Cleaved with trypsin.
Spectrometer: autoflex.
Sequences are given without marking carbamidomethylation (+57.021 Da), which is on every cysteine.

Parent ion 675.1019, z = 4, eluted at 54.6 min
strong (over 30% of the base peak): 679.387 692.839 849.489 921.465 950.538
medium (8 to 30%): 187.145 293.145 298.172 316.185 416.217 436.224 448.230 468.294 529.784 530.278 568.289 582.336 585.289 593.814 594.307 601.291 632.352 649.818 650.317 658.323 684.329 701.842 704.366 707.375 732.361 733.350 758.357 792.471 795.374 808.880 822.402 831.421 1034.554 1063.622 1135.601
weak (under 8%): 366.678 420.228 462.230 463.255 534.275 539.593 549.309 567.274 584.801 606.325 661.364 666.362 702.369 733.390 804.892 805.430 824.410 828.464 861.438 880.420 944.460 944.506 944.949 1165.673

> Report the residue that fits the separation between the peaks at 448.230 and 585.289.
The gap is 137.059, which matches histidine (H), residue mass 137.059.

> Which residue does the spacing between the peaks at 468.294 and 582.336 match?
Taking the difference yields 114.042, in agreement with asparagine (N), residue mass 114.043.

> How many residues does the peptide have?
Residue count: 24.

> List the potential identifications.
HPNVHFVLNQESMTLTGLPNHLAK, high

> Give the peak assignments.
468.294	y4
582.336	y5
679.387	y6
792.471	y7
849.489	y8
950.538	y9
1063.622	y10
448.230	b4
585.289	b5
293.145	b5(2+)
732.361	b6
366.678	b6(2+)
831.421	b7
416.217	b7(2+)
944.506	b8
529.784	b9(2+)
593.814	b10(2+)
658.323	b11(2+)
701.842	b12(2+)
567.274	b5-H2O
584.801	b10-H2O(2+)
649.818	b11-NH3(2+)
692.839	b12-H2O(2+)
758.357	b13-H2O(2+)
808.880	b14-H2O(2+)
944.460	b17-H2O(2+)
944.949	b17-NH3(2+)
704.366	a6
650.317	b11-NH3(2+) isotope
Likely also present: TLTIVDTGIGMTK (2+), giving b3 316.185, y4 436.224, y5 549.309, y6 606.325, y7 707.375, y8 822.402, y9 921.465, y10 1034.554, y11 1135.601